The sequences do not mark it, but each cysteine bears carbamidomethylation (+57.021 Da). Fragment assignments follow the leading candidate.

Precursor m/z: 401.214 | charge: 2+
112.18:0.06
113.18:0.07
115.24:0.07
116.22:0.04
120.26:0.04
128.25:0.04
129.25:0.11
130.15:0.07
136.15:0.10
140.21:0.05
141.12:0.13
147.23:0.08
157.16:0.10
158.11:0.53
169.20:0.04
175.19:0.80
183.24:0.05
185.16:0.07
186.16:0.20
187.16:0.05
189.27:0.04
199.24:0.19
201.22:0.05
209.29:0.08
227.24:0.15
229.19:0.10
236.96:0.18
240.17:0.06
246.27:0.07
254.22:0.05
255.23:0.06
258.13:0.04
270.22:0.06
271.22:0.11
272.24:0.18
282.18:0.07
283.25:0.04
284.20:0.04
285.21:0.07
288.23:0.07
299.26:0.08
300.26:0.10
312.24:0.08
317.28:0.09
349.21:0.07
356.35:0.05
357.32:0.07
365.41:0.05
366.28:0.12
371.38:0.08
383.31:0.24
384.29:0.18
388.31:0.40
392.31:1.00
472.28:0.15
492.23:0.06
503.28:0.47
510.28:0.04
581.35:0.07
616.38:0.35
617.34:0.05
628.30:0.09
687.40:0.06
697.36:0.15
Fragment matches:
- y1, 175.19
- y2, 246.27
- y3, 317.28
- y4, 388.31
- y5, 503.28
- y6, 616.38
- y7, 687.40
- b2, 186.16
- y1-H2O, 157.16
- y2-NH3, 229.19
- y3-NH3, 300.26
- b2-NH3, 169.20
- b3-NH3, 282.18
- a2, 158.11
- a3, 271.22
- precursor-H2O²⁺, 392.31
- y6 iso1, 617.34
Top hit: NALDAAAR
Probability correct: 99%
Calculated monoisotopic mass: 800.4141 Da | Backbone bonds with an ion: 7 of 7 | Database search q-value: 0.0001 | Taxon: Salmonella phage

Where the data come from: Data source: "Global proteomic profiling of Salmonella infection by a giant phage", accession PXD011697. Sample species: Salmonella phage SPN3US. Proteins were proteolysed with trypsin. Mass spectrometer used: Orbitrap Fusion Lumos. Low-resolution MS/MS; allow 0.5 m/z on fragment masses.